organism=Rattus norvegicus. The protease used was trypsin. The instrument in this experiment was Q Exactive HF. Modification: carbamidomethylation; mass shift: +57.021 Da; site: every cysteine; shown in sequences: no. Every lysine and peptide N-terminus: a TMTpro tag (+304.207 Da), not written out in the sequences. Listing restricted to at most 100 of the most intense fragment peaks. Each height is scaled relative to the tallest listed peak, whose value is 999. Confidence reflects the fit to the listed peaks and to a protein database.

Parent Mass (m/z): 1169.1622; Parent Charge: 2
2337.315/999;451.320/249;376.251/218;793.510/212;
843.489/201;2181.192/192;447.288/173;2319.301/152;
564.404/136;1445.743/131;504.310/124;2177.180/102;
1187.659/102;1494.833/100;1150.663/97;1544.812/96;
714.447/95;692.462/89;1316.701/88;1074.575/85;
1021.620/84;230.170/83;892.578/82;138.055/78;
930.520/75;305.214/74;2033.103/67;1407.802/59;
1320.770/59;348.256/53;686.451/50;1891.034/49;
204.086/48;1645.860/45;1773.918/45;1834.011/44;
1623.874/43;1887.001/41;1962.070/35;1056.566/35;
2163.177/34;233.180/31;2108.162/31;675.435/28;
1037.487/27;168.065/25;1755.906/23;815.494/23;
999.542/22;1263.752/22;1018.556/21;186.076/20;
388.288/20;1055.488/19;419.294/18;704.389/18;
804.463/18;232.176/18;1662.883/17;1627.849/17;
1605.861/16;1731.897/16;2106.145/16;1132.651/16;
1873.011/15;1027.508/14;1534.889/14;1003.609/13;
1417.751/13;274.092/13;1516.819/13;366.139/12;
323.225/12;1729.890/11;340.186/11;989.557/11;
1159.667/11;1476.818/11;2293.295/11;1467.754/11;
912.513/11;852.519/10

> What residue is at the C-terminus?
That is lysine (K).

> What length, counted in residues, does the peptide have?
Length: 17 residues.

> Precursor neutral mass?
M = (m/z − 1.00728) × 2 = 2336.310 Da.

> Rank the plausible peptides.
AAGPLESSGIEEVTQLK
Assignment confidence: very high
Next best: none found

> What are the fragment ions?
451.320 -> y1, 564.404 -> y2, 692.462 -> y3, 793.510 -> y4, 892.578 -> y5, 1021.620 -> y6, 1150.663 -> y7, 1263.752 -> y8, 1320.770 -> y9, 1407.802 -> y10, 1494.833 -> y11, 1623.874 -> y12, 1834.011 -> y14, 1891.034 -> y15, 1962.070 -> y16, 376.251 -> b1, 447.288 -> b2, 504.310 -> b3, 714.447 -> b5, 843.489 -> b6, 930.520 -> b7, 1074.575 -> b9, 1187.659 -> b10, 1316.701 -> b11, 1445.743 -> b12, 1544.812 -> b13, 1645.860 -> b14, 1773.918 -> b15, 1887.001 -> b16, 675.435 -> y3-NH3, 1003.609 -> y6-H2O, 1132.651 -> y7-H2O, 1476.818 -> y11-H2O, 1605.861 -> y12-H2O, 1873.011 -> y15-H2O, 912.513 -> b7-H2O, 999.542 -> b8-H2O, 1056.566 -> b9-H2O, 1627.849 -> b14-H2O, 1755.906 -> b15-H2O, 348.256 -> a1, 419.294 -> a2, 686.451 -> a5, 815.494 -> a6, 1159.667 -> a10, 1417.751 -> a12, 1516.819 -> a13, 2337.315 -> prec, 340.186 -> internal PLE, 305.214 -> intact tag

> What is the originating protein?
Ribosome-binding protein 1 (Rrbp1, F1M853), residues 1377 to 1393.

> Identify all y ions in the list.
y1, y2, y3, y4, y5, y6, y7, y8, y9, y10, y11, y12, y14, y15 and y16.

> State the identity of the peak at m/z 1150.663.
Ion: y7. m/z: 1150.663. Corresponds to the last 7 residues (EEVTQLK), charge 1+.

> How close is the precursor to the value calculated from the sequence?
Theoretical m/z = 1169.1615, thus error = +0.6 ppm.